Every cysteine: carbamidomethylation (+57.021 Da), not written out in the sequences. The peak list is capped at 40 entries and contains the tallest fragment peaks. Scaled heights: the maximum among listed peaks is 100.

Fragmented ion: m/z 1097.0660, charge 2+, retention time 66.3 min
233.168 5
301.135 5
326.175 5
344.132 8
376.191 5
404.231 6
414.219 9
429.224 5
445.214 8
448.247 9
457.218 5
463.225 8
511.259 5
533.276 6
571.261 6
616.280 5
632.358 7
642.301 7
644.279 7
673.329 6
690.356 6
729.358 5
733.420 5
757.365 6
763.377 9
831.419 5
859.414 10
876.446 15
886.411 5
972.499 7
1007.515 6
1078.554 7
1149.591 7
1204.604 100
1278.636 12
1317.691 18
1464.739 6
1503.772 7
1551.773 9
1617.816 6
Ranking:
  IFDSLNWIPNMETAIEATK (firm, 99%)
Modified residues: none
Formula: C99H153N23O31S
Calculated monoisotopic mass: 2192.0824 Da
Mass error: +16.0 ppm
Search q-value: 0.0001
Precursor neutral mass: 2192.117 Da
Fragment annotation:
448.247 → y4
733.420 → y7
1204.604 → y11
1317.691 → y12
1503.772 → y13
1617.816 → y14
376.191 → b3
463.225 → b4
690.356 → b6
445.214 → b4-H2O
673.329 → b6-NH3
859.414 → b7-NH3
972.499 → b8-NH3
233.168 → a2
301.135 → int NW
414.219 → int LNW
644.279 → int PNMETA
Looks chimeric with: MPDLNASSVEAAMLMVEGTAR/2 at m/z 1097.03, with b3 344.132, y4 404.231, b4 457.218, y5 533.276, b5 571.261, b6 642.301, y9 1007.515, y10 1078.554, y11 1149.591, y12 1278.636, y14 1464.739, y15 1551.773

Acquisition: Conditions of this sample: material: bacterial cells; medium: meat simulation medium; time: exponential growth phase. Protease for the digest: trypsin. Spectra were acquired by HCD fragmentation; the instrument was Q Exactive HF-X.